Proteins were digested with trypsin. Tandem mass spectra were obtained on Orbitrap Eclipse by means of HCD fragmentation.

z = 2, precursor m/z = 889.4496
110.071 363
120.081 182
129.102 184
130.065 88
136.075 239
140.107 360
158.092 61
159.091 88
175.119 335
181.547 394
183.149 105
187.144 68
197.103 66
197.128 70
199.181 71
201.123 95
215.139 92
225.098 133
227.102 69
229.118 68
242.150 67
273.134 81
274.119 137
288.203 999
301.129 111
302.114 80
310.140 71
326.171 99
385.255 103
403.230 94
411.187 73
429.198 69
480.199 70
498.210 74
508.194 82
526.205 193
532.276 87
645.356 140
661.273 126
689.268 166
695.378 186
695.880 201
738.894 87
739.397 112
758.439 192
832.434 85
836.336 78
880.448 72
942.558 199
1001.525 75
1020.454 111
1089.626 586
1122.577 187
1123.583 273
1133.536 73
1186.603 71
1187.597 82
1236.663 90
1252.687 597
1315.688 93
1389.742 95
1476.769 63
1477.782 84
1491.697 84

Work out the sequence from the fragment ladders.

From precursor m/z 889.4496 and charge 2+, the neutral mass comes to 1776.885 Da.

y series, read from the C-terminus, beginning at water plus a proton (19.018):
y1 175.119: +156.101 = R
y2 288.203: +113.084 = L/I
y3 403.230: +115.027 = D
y4 532.276: +129.046 = E
y5 645.356: +113.080 = L/I
y6 758.439: +113.083 = L/I
y? 942.558: +184.119 = perhaps A + L/I (order unknown)
y? 1089.626: +147.068 = F
y? 1252.687: +163.061 = Y
y? 1389.742: +137.055 = H
y? 1476.769: +87.027 = S
How far from the last y ion to MH+? 301.12 = perhaps D + W (order unknown)

b series, N-terminal end first, starting from the mass of a proton (1.007):
b2 302.114: +301.107 = perhaps D + W (order unknown)
b4 526.205: +224.091 = perhaps H + S (order unknown)
b5 689.268: +163.063 = Y
b6 836.336: +147.068 = F
b? 1020.454: +184.118 = perhaps A + L/I (order unknown)
b? 1133.536: +113.082 = L/I

That gives [301.107]SHYF[184.118]LLEDLR; these steps do not settle the rest. L = Leu or Ile.

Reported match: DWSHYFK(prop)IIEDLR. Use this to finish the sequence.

The gap of 301.107 is DW, calculated 301.106.
The gap of 184.118 is K(prop), calculated 184.121.
Its calculated mass is 1776.884 Da, and the precursor gives 1776.885.

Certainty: 0.90
Identified fragments: 110.071 (Imm-H), 120.081 (Imm-F), 136.075 (Imm-Y), 158.092 (y(1)-NH3), 159.091 (Imm-W), 175.119 (y(1)), 197.103 (int. SH-CO), 201.123 (int. DL-CO), 225.098 (int. SH), 229.118 (int. DL), 273.134 (int. HY-CO), 274.119 (a(2)), 288.203 (y(2)), 301.129 (int. HY), 302.114 (b(2)), 403.230 (y(3)), 498.210 (a(4)), 508.194 (b(4)-H2O), 526.205 (b(4)), 532.276 (y(4)), 645.356 (y(5)), 661.273 (a(5)), 689.268 (b(5)), 695.378 (y(10)^2), 695.880 (y(10)^2 isotope), 738.894 (y(11)^2), 739.397 (y(11)^2 isotope), 758.439 (y(6)), 836.336 (b(6)), 880.448 (precursor-H2O^2), 942.558 (y(7)), 1020.454 (b(7)), 1089.626 (y(8)), 1133.536 (b(8)), 1252.687 (y(9)), 1389.742 (y(10)), 1476.769 (y(11)), 1477.782 (y(11) isotope)